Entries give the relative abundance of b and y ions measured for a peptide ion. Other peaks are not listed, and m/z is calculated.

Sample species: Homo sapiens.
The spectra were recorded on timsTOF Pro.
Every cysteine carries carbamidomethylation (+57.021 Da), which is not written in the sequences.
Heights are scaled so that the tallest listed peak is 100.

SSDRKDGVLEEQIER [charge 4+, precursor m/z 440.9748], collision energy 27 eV
845.411(30) b8,
746.343(33) b7,
674.347(69) y5,
594.299(45) y10^2,
545.304(100) y4,
544.273(16) b10^2,
446.199(43) b4,
417.246(73) y3,
373.675(70) b7^2,
304.162(61) y2

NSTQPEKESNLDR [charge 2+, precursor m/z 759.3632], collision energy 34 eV
1343.607(45) b12,
1087.538(100) y9,
914.421(64) b8,
733.348(88) y6,
517.273(53) y4,
202.082(59) b2

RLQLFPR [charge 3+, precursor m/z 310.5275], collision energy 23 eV
660.383(54) y5,
532.324(67) y4,
511.335(85) b4,
419.240(88) y3,
398.251(96) b3,
272.172(100) y2,
270.192(98) b2

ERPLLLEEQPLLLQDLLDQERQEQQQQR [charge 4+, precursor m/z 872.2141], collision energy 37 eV
1318.737(27) b11,
1108.600(9) b9,
1084.556(29) y17^2,
980.541(38) b8,
971.472(51) y15^2,
907.443(33) y14^2,
851.499(24) b7,
849.930(40) y13^2,
736.845(38) y11^2,
609.372(76) b5,
603.330(100) b10^2,
426.253(67) b7^2,
361.732(62) b6^2